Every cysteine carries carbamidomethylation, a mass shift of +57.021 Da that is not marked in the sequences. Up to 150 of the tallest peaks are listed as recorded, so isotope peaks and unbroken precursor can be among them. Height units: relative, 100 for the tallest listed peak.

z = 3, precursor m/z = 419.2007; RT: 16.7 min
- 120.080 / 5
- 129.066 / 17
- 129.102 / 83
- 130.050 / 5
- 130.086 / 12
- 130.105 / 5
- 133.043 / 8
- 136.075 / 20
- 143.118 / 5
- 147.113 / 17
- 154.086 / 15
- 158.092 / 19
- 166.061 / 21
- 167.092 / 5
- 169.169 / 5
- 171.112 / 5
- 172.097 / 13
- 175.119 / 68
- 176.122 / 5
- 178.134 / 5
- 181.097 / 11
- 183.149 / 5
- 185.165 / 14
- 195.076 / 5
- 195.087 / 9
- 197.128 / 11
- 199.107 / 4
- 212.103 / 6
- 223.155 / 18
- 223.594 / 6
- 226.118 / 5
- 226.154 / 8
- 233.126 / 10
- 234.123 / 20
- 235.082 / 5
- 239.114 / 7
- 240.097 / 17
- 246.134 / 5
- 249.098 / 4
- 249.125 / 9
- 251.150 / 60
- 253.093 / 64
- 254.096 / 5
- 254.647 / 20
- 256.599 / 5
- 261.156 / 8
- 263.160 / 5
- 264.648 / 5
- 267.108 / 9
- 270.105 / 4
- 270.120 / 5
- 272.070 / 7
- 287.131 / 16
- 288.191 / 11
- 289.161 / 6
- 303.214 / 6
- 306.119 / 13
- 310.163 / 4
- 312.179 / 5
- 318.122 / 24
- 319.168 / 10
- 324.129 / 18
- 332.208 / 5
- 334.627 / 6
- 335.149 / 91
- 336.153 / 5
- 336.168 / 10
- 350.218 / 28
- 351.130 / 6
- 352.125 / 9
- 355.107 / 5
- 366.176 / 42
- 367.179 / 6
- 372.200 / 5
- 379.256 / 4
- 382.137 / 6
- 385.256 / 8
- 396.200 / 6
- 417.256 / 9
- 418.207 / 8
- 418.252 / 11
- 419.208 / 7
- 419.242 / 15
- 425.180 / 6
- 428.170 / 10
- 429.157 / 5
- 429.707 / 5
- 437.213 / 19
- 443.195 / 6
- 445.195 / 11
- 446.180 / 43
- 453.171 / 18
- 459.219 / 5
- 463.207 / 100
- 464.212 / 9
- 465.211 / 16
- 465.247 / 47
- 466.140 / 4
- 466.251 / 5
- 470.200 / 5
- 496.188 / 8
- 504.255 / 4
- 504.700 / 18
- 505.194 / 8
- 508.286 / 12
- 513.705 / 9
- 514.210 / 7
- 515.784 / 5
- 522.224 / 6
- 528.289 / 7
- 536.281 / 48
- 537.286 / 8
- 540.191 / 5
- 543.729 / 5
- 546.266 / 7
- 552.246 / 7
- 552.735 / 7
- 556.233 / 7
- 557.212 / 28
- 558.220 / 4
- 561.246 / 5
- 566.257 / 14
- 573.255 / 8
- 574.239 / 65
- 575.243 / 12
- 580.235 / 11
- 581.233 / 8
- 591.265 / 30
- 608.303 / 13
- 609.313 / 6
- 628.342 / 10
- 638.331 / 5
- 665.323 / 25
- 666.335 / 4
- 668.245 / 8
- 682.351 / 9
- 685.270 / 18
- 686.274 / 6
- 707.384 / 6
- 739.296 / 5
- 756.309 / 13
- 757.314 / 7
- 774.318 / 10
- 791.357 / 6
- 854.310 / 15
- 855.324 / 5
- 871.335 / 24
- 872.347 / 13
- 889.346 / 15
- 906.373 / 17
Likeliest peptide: VLHDAQ(deam)QQCR, very high, 99%
Modified residues: deamidation on Q6
Molecular formula: C50H82N18O18S
Organism: Homo sapiens
Observed mass: 1254.580 Da
Ions assigned: [(175.119, "y1"), (335.149, "y2"), (463.207, "y3"), (591.265, "y4"), (906.373, "y7"), (522.224, "y8^2"), (350.218, "b3"), (465.247, "b4"), (233.126, "b4^2"), (536.281, "b5"), (665.323, "b6"), (158.092, "y1-NH3"), (318.122, "y2-NH3"), (445.195, "y3-H2O"), (446.180, "y3-NH3"), (223.594, "y3-NH3^2"), (573.255, "y4-H2O"), (574.239, "y4-NH3"), (774.318, "y6-NH3"), (889.346, "y7-NH3"), (513.705, "y8-NH3^2"), (332.208, "b3-H2O"), (185.165, "a2"), (508.286, "a5"), (324.129, "internal-HDA"), (366.176, "internal-LHD"), (437.213, "internal-LHDA"), (453.171, "internal-HDAQ(deam)"), (133.043, "imm C(cam)"), (176.122, "y1 M+1"), (336.153, "y2 M+1"), (367.179, "internal-LHD M+1"), (464.212, "y3 M+1"), (466.251, "b4 M+1"), (514.210, "y8-NH3^2 M+1"), (537.286, "b5 M+1"), (575.243, "y4-NH3 M+1")]

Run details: Sample from Homo sapiens. Sample conditions: clinical group: histologically normal; time: fetal; material: gut; extract: basic reversed-phase peptide fractionation; method: basic reversed-phase fractionation, LTQ Orbitrap Elite; fraction: 21. Peptides were produced with trypsin as the protease. MS/MS fragmentation: HCD.